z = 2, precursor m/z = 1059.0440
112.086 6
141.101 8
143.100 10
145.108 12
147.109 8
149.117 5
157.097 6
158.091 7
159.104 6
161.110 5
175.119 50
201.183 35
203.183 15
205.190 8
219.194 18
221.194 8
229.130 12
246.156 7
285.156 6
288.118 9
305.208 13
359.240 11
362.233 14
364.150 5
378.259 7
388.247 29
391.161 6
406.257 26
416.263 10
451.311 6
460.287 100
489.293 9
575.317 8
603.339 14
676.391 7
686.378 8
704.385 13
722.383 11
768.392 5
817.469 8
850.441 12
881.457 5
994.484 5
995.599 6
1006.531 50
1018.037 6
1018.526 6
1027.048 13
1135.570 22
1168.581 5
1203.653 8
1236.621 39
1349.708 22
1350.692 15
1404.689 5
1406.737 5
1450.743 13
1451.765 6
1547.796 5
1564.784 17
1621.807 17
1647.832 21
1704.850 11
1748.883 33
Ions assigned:
* 175.119 = y1
* 246.156 = y2
* 359.240 = y3
* 460.287 = y4
* 575.317 = y5
* 722.383 = y6
* 850.441 = y7
* 1006.531 = y9
* 1135.570 = y10
* 1236.621 = y11
* 1349.708 = y12
* 1450.743 = y13
* 1564.784 = y14
* 406.257 = b1
* 768.392 = b4
* 1168.581 = b8
* 158.091 = y1-NH3
* 229.130 = y2-NH3
* 1647.832 = y15-CH4SO
* 603.339 = b3-CH4SO
* 704.385 = b4-CH4SO
* 817.469 = b5-CH4SO
* 1203.653 = b9-CH4SO
* 1027.048 = parent-CH4SO^2+
* 157.097 = int. GV
* 285.156 = int. GVQ
* 288.118 = int. TEG
* 364.150 = int. FDT
* 391.161 = int. QFD
* 112.086 = imm(R-NH3)
What it could be:
1. (+304.21)-TM(+15.99)NTITEGVQFDTIAR - confident, 99%
Formula: C83[13C]7H149N24[15N]O31S | Intensity explained: 59% | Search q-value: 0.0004 | Protein match: Uncharacterized protein (PHATRDRAFT_44724, B7FVE9) | Position in protein: 29-44 | Precursor neutral mass: 2116.073 Da | Stretches of unproven order: none

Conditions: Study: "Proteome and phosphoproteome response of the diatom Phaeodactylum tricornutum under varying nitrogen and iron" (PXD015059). Organism of origin: Phaeodactylum tricornutum. Recorded for this sample: material: cells. Peptides were generated by digestion with trypsin. Data were collected on LTQ Orbitrap Velos.